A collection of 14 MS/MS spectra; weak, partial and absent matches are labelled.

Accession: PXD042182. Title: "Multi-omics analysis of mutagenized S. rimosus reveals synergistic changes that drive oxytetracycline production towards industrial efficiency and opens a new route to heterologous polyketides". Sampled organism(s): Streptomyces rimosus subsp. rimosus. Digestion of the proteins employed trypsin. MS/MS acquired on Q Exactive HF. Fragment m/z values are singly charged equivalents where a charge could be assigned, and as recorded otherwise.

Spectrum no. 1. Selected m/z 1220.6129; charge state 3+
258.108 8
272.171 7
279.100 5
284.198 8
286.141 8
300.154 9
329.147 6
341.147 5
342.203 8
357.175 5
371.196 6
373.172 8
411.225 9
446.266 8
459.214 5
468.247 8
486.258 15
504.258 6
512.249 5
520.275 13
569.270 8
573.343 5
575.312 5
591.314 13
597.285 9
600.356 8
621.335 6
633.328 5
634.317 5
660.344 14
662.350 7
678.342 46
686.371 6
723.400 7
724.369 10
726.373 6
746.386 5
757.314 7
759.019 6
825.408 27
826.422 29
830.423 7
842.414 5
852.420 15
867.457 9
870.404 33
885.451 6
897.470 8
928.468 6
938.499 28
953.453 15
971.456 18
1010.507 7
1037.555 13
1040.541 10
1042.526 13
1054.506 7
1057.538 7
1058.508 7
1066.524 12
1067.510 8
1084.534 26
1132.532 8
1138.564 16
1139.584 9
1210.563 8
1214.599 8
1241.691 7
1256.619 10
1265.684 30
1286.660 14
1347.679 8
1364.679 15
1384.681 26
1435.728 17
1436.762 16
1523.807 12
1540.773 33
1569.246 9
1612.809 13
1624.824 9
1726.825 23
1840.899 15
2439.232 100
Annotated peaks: 258.108: int(DAA); 284.198: a(3); 286.141: int(GLD); 342.203: int(LDI); 373.172: int(SGLD); 459.214: int(DTEI); 520.275: y(6); 591.314: y(7); 633.328: y(13)^2+; 678.342: y(8); 757.314: int(PWQDTE); 825.408: y(9); 842.414: b(7); 938.499: y(10); 953.453: b(8)-H2O; 971.456: b(8); 1037.555: y(11); 1066.524: b(9)-H2O; 1067.510: b(9)-NH3; 1084.534: b(9); 1265.684: y(13)
Best hit: TLPWQDTEITIEDAATADYSGLDIVLFSAGGATSK at M+3
Reliability: 90%
Mods: none | Cleavages seen: 10 of 34 | Order not shown by the fragments: T1-T7, T10-L22, D23-I24, G30-K35

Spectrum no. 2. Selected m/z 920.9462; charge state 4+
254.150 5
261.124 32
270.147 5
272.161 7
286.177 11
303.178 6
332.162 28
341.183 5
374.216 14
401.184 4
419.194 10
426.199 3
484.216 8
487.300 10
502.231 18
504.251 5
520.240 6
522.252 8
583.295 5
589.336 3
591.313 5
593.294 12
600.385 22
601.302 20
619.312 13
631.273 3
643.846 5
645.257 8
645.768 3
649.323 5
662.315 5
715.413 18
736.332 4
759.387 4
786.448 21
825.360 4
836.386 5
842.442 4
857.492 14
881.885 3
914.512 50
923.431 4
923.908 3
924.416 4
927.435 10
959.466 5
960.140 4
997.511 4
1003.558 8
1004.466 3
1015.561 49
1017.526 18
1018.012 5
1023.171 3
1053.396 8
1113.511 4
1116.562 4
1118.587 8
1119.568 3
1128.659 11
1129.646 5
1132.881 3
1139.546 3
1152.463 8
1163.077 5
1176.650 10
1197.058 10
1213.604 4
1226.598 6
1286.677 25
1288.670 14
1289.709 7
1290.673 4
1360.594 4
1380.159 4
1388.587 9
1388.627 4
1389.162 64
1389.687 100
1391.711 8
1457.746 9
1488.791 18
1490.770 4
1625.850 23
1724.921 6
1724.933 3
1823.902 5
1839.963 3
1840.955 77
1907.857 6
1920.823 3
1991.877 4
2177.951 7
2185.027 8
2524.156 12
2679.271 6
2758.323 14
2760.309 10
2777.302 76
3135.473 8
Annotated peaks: 254.150: int(VPG); 261.124: int(PY); 272.161: int(LTG); 286.177: b(3); 303.178: y(3); 332.162: int(PYA); 374.216: y(4); 419.194: int(PYAS); 487.300: y(5); 520.240: int(PYAST); 522.252: int(PGVMH); 600.385: y(6); 619.312: int(PYASTV); 715.413: y(7); 786.448: y(8); 857.492: y(9); 914.512: y(10); 959.466: y(28)^3+; 1015.561: y(11); 1017.526: y(20)^2+; 1197.058: b(23)^2+; 1288.670: b(13); 1380.159: y(27)-H2O^2+; 1389.162: y(27)^2+; 1488.791: y(15); 1625.850: y(16); 1724.921: y(17); 1839.963: y(18); 2185.027: y(21); 2524.156: y(24); 2760.309: y(27)-NH3; 2777.302: y(27); 3135.473: y(31)
Best hit: TALPYASTVPGVMHAC[Trioxidation]GHDVHVTC[Carbamidomethyl]LTGAADLLAAGR
Reliability: 85%
Mods: trioxidation on C16 and carbamidomethylation on C24 | Error: +0.3 ppm | Cleavages seen: 22 of 35 | Order not shown by the fragments: T1-L3, P4-Y5, A6-T8, P10-V12, H14-A15, G17-H18, V22-T23, C24-L25, A34-R36

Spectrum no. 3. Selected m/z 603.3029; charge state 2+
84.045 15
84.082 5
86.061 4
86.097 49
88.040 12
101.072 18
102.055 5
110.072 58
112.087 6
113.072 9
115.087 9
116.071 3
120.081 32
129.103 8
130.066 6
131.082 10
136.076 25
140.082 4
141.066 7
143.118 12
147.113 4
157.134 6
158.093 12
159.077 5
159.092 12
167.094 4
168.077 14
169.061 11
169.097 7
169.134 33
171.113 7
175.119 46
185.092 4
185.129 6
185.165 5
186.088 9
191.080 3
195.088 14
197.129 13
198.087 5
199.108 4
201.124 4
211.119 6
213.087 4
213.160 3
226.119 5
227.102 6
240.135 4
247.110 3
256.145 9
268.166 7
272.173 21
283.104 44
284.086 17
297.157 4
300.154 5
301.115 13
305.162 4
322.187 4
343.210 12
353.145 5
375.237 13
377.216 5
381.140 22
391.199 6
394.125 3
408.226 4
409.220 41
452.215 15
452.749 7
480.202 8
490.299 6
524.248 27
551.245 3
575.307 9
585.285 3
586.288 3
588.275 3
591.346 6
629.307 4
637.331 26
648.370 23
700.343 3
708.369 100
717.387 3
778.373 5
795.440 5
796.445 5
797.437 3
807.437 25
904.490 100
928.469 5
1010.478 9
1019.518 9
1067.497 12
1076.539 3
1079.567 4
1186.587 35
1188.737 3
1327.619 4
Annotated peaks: 84.045: imm Q-NH3; 86.097: imm L/I; 88.040: imm D; 101.072: a(1); 112.087: imm R-NH3; 120.081: imm F; 143.118: int(VA-CO); 157.134: int(AI-CO); 158.093: a(2); 168.077: b(2)-H2O; 169.061: b(2)-NH3; 169.134: int(PV-CO); 171.113: int(VA); 175.119: y(1); 185.092: int(DP-CO); 185.129: int(AI); 186.088: b(2); 197.129: int(PV); 213.087: int(DP); 268.166: int(PVA); 283.104: b(3)-H2O; 284.086: b(3)-NH3; 300.154: int(AID); 301.115: b(3); 305.162: y(2)-NH3; 322.187: y(2); 381.140: b(4)-NH3; 409.220: y(3); 452.749: y(8)^2+; 524.248: y(4); 551.245: b(6)-NH3; 637.331: y(5); 708.369: y(6); 778.373: b(8)-H2O; 807.437: y(7); 904.490: y(8); 1019.518: y(9); 1076.539: y(10)
Best hit: QGDPVAIDSFR at M+1
Reliability: 99%
Mods: none | Cleavages seen: 10 of 10 | Order not shown by the fragments: none

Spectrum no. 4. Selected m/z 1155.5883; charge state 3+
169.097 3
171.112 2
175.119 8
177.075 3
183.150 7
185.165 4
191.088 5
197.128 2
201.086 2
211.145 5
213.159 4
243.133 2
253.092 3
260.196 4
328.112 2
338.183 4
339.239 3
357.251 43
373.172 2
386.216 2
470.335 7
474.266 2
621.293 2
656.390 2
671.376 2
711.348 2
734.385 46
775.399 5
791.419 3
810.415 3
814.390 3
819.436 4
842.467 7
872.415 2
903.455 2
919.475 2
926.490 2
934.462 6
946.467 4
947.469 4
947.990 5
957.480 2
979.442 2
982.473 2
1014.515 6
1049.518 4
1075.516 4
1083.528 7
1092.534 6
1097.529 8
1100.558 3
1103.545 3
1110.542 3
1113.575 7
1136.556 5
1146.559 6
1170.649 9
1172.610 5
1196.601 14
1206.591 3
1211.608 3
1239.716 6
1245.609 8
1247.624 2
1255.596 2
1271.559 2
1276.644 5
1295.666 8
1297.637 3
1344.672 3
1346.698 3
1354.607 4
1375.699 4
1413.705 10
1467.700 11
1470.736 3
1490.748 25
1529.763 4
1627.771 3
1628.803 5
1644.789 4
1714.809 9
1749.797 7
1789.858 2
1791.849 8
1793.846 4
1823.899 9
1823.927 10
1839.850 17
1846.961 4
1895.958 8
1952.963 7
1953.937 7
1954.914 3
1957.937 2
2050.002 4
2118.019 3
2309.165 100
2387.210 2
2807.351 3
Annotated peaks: 171.112: b(2); 175.119: y(1); 474.266: y(4); 734.385: y(6); 791.419: b(15)^2+; 814.390: y(15)-NH3^2+; 946.467: y(8); 947.469: y(8) iso1; 979.442: b(9); 1075.516: y(9); 1092.534: b(10); 1100.558: b(21)-NH3^2+; 1146.559: y(10); 1245.609: y(11); 1276.644: b(12); 1344.672: y(12); 1413.705: b(13); 1529.763: y(14); 1627.771: y(15)-NH3; 1644.789: y(15); 2118.019: b(20); 2387.210: b(23); 2807.351: b(27)-H2O
Best hit: VAAEEVENHLLAHPAVHDANVVAEPDPYLGER at M+3
Reliability: 90%
Mods: none | Cleavages seen: 16 of 31 | Order not shown by the fragments: V1-A2, A3-H9, L11-A12, P14-A15, V16-H17, A19-N20, P25-D26, P27-Y28, L29-E31

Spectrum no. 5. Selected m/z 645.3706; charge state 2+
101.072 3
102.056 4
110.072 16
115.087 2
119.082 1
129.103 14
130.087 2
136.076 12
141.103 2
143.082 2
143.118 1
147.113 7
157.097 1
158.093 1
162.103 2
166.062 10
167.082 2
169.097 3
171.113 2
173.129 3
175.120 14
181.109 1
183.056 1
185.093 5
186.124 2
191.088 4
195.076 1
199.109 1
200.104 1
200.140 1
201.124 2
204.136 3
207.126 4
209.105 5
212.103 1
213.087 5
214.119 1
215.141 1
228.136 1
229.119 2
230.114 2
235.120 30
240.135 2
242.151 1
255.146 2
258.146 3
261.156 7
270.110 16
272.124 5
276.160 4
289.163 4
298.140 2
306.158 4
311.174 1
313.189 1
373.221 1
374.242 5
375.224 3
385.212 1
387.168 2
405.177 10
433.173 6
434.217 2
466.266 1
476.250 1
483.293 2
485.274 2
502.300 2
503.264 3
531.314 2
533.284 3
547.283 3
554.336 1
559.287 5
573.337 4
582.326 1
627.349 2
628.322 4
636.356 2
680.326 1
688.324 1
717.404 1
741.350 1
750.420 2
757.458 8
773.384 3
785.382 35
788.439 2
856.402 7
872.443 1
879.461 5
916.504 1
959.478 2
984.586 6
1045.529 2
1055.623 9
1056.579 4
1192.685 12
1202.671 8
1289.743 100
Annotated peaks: 101.072: imm Q; 110.072: imm H; 129.103: y(1)-H2O; 130.087: y(1)-NH3; 147.113: y(1); 186.124: y(2)-H2O; 204.136: y(2); 207.126: a(2); 228.136: int(LGG); 235.120: b(2); 261.156: y(3); 306.158: b(3); 313.189: int(AQL); 374.242: y(4); 434.217: b(4); 485.274: y(5)-NH3; 502.300: y(5); 533.284: b(5); 573.337: y(6); 627.349: y(7)-NH3; 717.404: b(7); 757.458: y(8); 788.439: b(8); 916.504: b(9); 984.586: y(10); 1055.623: y(11); 1192.685: y(12); 1289.743: parent
Best hit: PHAQVLAAQLGGK
Reliability: 99%
Mods: none | Error: +1.1 ppm | Cleavages seen: 11 of 12 | Order not shown by the fragments: L6-A7

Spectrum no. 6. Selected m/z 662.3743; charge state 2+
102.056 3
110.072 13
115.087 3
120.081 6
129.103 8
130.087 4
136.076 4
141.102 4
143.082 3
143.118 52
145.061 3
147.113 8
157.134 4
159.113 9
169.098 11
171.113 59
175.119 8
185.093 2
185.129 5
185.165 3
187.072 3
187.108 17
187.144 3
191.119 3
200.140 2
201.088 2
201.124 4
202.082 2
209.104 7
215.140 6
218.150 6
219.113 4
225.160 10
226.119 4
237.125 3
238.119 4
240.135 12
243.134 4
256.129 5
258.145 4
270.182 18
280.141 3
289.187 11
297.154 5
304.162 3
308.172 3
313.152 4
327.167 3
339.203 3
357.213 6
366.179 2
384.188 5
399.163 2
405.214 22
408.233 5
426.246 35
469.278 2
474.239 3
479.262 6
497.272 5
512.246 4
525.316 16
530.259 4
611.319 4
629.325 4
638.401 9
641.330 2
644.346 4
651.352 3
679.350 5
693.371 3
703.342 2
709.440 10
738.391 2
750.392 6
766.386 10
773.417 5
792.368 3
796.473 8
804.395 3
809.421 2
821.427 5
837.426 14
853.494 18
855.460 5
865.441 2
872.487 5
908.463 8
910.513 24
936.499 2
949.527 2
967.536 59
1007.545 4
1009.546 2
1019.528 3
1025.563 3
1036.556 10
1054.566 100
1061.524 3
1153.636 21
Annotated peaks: 110.072: imm H; 115.087: int(AA-CO); 129.103: y(1)-H2O; 130.087: y(1)-NH3; 143.082: int(AA); 143.118: a(2); 145.061: int(SG); 147.113: y(1); 157.134: int(AL-CO); 159.113: int(VS-CO); 169.098: int(VS-H2O); 171.113: b(2); 185.129: int(AL); 187.108: int(VS); 200.140: y(2)-H2O; 201.124: y(2)-NH3; 202.082: int(SGG); 209.104: int(HA); 218.150: y(2); 270.182: b(3); 280.141: int(HAA); 289.187: y(3); 308.172: int(VHA); 339.203: b(4)-H2O; 357.213: b(4); 408.233: y(4)-H2O; 426.246: y(4); 525.316: y(5); 638.401: y(6); 709.440: y(7); 796.473: y(8); 853.494: y(9); 910.513: y(10); 949.527: y(11)-H2O; 967.536: y(11); 1036.556: y(12)-H2O; 1054.566: y(12); 1153.636: y(13)
Best hit: GIVSGGGSALVHAAK
Reliability: 99%
Mods: none | Error: +2.6 ppm | Cleavages seen: 13 of 14 | Order not shown by the fragments: G1-I2

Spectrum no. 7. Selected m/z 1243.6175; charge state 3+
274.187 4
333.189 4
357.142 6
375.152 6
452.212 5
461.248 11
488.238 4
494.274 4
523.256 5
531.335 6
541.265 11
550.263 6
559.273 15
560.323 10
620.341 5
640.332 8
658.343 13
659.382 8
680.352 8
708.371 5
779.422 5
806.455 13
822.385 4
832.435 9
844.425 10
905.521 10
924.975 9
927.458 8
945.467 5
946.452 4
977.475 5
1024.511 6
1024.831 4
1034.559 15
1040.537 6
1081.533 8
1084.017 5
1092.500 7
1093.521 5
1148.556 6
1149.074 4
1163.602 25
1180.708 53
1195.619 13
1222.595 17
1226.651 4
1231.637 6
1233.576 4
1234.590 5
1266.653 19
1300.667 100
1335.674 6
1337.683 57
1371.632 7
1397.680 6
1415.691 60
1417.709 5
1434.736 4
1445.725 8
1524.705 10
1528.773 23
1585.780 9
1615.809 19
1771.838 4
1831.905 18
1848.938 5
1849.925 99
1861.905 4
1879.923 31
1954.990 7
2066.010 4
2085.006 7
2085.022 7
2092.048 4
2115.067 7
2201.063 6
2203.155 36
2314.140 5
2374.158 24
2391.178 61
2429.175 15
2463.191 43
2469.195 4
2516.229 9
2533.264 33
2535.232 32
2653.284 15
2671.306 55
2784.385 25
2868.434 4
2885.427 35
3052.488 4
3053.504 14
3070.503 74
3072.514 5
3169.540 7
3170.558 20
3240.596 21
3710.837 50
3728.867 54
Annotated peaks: 333.189: y(3); 357.142: b(4)-H2O; 375.152: b(4); 461.248: y(4); 488.238: b(5); 541.265: b(6)-H2O; 550.263: int(PHSLN[Deamidated]); 559.273: b(6); 560.323: y(5); 640.332: b(7)-H2O; 658.343: b(7); 659.382: y(6); 806.455: y(7); 832.435: b(17)^2+; 844.425: b(8); 905.521: y(8); 927.458: b(9)-H2O; 945.467: b(9); 1024.511: y(18)-H2O^2+; 1034.559: y(9); 1040.537: b(10)-H2O; 1084.017: y(19)^2+; 1148.556: b(23)-H2O^2+; 1163.602: y(10); 1195.619: b(11); 1266.653: b(12); 1300.667: y(11); 1337.683: b(13); 1397.680: y(12)-H2O; 1415.691: y(12); 1434.736: b(14); 1528.773: y(13); 1585.780: y(29)^2+; 1615.809: y(14); 1831.905: y(16)-H2O; 1849.925: y(16); 1861.905: b(19)-H2O; 1879.923: b(19); 2066.010: y(18); 2201.063: b(22); 2314.140: b(23); 2374.158: y(22)-H2O; 2429.175: b(24); 2463.191: y(23); 2516.229: y(24)-H2O; 2653.284: y(25)-H2O; 2671.306: y(25); 2784.385: y(26); 2868.434: y(27)-NH3; 2885.427: y(27); 3052.488: b(29)-H2O; 3053.504: y(28)-H2O; 3070.503: b(29); 3169.540: b(30); 3170.558: y(29)
Best hit: GSTELAVWTLHAAPGATSEPHSLN[Deamidated]HEEVFVVQTGR
Reliability: 99%
Mods: deamidation on N24 | Error: +2.0 ppm | Cleavages seen: 26 of 34 | Order not shown by the fragments: G1-E4, G15-A16, S18-E19, P20-H21, T33-R35

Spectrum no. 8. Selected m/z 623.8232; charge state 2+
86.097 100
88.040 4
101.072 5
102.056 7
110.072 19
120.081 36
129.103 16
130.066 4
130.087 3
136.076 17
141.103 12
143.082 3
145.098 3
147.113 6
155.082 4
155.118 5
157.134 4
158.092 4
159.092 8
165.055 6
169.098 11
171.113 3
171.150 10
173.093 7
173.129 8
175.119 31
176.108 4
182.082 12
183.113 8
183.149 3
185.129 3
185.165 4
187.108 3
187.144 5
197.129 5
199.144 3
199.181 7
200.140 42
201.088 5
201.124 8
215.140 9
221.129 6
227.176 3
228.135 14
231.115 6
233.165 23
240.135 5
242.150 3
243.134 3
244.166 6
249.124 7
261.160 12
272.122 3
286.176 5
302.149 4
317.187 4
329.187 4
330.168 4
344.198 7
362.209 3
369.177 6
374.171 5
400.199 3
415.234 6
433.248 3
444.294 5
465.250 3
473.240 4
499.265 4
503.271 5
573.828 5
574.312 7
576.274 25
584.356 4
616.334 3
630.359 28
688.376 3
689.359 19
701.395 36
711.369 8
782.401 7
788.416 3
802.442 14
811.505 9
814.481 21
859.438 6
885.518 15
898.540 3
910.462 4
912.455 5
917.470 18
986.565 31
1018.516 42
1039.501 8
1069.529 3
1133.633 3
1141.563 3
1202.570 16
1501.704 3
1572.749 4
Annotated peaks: 86.097: imm L/I; 88.040: imm D; 101.072: imm Q; 158.092: y(1)-NH3; 175.119: y(1); 200.140: a(2); 228.135: b(2); 330.168: int(LTD); 576.274: y(5); 689.359: y(6); 802.442: y(7); 917.470: y(8); 1018.516: y(9)
Best hit: NLTDLISQADR at M+1
Reliability: 90%
Mods: none | Cleavages seen: 6 of 10 | Order not shown by the fragments: N1-L2, S7-D10

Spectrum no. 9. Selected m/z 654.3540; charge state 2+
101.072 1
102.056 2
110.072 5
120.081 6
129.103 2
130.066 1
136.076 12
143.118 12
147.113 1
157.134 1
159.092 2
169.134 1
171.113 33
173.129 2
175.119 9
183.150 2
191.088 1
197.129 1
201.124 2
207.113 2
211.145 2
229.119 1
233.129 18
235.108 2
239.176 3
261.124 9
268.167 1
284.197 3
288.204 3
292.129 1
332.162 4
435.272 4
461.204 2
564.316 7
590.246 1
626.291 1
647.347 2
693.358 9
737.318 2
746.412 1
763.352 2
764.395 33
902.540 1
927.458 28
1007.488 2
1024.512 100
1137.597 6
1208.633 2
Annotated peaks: 102.056: imm E; 120.081: imm F; 136.076: imm Y; 143.118: a(2); 171.113: b(2); 175.119: y(1); 183.150: int(LP-CO); 207.113: int(YA-CO); 211.145: int(LP); 233.129: int(PY-CO); 235.108: int(YA); 261.124: int(PY); 284.197: b(3); 288.204: y(2); 332.162: int(PYA); 435.272: y(3); 461.204: int(PYAE); 564.316: y(4); 590.246: int(PYAEE); 693.358: y(5); 737.318: int(PYAEEF); 764.395: y(6); 927.458: y(7); 1007.488: y(8)-NH3; 1024.512: y(8); 1137.597: y(9); 1208.633: y(10)
Best hit: VALPYAEEFIR
Reliability: 99%
Mods: none | Error: +1.0 ppm | Cleavages seen: 10 of 10 | Order not shown by the fragments: none

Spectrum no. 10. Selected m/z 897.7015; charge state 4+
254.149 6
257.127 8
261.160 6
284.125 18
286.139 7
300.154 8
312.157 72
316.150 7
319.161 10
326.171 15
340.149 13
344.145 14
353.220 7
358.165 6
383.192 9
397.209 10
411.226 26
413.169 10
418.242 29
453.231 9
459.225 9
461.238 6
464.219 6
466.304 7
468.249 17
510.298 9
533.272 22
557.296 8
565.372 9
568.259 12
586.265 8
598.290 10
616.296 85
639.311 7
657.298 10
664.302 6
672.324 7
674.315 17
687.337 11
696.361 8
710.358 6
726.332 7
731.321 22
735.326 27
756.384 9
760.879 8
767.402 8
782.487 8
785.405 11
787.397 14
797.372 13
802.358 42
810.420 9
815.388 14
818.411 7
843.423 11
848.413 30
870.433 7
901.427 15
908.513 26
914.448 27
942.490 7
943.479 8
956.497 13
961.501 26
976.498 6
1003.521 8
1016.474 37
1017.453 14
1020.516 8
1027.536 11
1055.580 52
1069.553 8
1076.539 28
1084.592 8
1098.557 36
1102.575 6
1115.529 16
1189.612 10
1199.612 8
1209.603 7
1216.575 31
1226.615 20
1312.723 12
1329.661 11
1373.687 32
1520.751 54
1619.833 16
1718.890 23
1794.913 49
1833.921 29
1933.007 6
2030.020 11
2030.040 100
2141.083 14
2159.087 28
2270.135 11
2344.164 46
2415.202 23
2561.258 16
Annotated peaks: 319.161: y(3); 466.304: b(5); 565.372: b(6); 598.290: y(6)-H2O; 616.296: y(6); 731.321: y(7); 802.358: y(8); 901.427: y(9); 908.513: b(9); 1055.580: b(10); 1115.529: y(11); 1216.575: y(12); 1329.661: y(13)
Best hit: VIGPVVDVEFPVDAM[Oxidation]PDIYNALTVDVADPAEDGK at M+1
Reliability: 85%
Next best: VIGPVVDVEFPVDAM[Oxidation]PDIYN[Deamidated]ALTVDVADPAEDGK, 5%
Either deamidation, or the instrument picked a heavier isotope.
Mods: oxidation on M15 | Cleavages seen: 12 of 33 | Order not shown by the fragments: V1-V5, D7-E9, P11-A21, V24-D25, P29-E31, D32-K34

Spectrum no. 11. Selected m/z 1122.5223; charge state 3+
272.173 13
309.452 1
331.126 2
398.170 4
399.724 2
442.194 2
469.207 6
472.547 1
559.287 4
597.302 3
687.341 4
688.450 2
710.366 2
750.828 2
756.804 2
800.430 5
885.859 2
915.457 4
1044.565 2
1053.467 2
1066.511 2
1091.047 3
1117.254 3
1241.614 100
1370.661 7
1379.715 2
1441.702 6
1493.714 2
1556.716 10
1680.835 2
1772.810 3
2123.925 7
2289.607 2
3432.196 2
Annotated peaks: 272.173: y(2); 331.126: int(SQD); 398.170: b(4); 442.194: int(PGTAD); 469.207: b(5); 559.287: y(5); 597.302: b(6); 687.341: y(6); 800.430: y(7); 915.457: y(8); 1053.467: b(21)-H2O^2+; 1241.614: y(12); 1370.661: y(13); 1441.702: y(14); 1556.716: y(15)
Best hit: GPQDAKPGNAELQSAESQDAEPGTADLQSAEPR at M+1
Reliability: 80%
Next best: GPQDAKPGNAELQSAESQ[Deamidated]DAEPGTADLQSAEPR, 5%
Either deamidation, or the instrument picked a heavier isotope.

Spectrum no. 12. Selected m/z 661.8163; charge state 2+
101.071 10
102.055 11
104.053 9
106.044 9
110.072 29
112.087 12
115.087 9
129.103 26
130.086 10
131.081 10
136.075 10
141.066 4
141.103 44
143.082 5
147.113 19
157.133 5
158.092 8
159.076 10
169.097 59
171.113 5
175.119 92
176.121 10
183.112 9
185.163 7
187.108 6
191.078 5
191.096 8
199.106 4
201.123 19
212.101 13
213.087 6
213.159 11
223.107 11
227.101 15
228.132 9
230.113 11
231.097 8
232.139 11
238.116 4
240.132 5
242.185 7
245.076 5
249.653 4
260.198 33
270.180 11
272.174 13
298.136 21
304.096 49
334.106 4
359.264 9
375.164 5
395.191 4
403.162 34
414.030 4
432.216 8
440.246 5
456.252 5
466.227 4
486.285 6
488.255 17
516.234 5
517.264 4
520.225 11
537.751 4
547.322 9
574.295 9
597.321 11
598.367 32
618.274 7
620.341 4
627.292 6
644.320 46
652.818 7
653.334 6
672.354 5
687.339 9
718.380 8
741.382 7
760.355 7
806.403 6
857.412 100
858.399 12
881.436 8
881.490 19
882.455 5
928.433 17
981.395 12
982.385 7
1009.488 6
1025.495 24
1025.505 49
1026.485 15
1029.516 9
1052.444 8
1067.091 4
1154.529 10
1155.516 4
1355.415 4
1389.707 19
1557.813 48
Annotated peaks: 102.055: imm E; 112.087: imm R-NH3; 141.103: a(2); 158.092: y(1)-NH3; 169.097: b(2); 175.119: y(1); 176.121: y(1) iso1; 232.139: y(2); 298.136: b(3); 395.191: b(4); 466.227: b(5); 517.264: y(5); 574.295: y(6); 652.818: parent-H2O^2+; 760.355: y(8); 857.412: y(9); 928.433: y(10); 1025.505: y(11); 1154.529: y(12)
Best hit: APEPAPDAGGVEGR
Reliability: 90%
Mods: none | Error: -6.2 ppm | Cleavages seen: 9 of 13 | Order not shown by the fragments: A1-P2, D7-A8, G10-E12

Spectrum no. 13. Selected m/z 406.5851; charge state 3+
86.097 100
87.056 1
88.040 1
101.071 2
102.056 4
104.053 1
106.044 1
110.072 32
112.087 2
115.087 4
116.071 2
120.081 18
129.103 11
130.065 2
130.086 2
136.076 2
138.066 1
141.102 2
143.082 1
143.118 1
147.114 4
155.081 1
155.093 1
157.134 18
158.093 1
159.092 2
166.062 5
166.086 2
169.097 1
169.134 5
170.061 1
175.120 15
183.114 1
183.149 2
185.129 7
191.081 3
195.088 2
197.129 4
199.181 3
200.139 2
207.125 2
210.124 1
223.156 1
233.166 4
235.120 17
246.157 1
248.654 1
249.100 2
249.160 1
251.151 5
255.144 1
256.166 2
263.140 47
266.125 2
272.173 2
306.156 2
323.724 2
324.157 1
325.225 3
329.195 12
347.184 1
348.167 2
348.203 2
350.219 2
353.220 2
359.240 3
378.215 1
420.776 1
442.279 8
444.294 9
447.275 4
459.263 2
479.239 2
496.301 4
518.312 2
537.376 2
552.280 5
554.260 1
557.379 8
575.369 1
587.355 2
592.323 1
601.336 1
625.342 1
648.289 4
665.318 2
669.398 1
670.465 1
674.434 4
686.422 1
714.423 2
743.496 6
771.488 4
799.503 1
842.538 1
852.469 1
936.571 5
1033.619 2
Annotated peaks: 86.097: imm L/I; 110.072: imm H; 120.081: imm F; 141.102: int(AP-CO); 157.134: a(2); 166.086: y(1); 169.097: int(AP); 169.134: int(PV-CO); 185.129: b(2); 197.129: int(PV); 207.125: int(PH-CO); 210.124: b(4)^2+; 223.156: int(HL-CO); 235.120: int(PH); 251.151: int(HL); 263.140: y(2); 306.156: int(APH); 325.225: int(VKP); 348.203: int(PHL); 350.219: int(HLV); 447.275: int(PHLV); 459.263: y(4); 575.369: int(PHLVK); 587.355: y(5); 669.398: y(6)-NH3; 686.422: y(6); 799.503: y(7); 936.571: y(8); 1033.619: y(9)
Best hit: LAPHLVKPVPF
Reliability: 99%
Mods: none | Error: +0.2 ppm | Cleavages seen: 8 of 10 | Order not shown by the fragments: L1-A2, P8-V9

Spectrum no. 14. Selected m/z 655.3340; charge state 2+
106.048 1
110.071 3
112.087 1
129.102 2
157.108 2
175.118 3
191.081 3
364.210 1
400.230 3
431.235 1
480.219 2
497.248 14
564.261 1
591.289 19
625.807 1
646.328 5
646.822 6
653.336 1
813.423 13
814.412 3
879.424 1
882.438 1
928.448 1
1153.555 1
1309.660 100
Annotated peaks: 112.087: imm R-NH3; 157.108: y(1)-H2O; 175.118: y(1); 364.210: b(3)-H2O; 431.235: y(4); 480.219: b(4)-NH3; 497.248: b(4); 646.328: parent-H2O^2+; 646.822: parent-NH3^2+; 653.336: b(6); 813.423: y(8); 879.424: b(8); 928.448: y(9); 1153.555: y(11); 1309.660: parent
Best hit: RPQN[Deamidated]GVPEQAGR
Reliability: 99%
Mods: deamidation on N4 | Error: -0.0 ppm | Cleavages seen: 6 of 11 | Order not shown by the fragments: P2-Q3, G5-V6, P7-E8, Q9-G11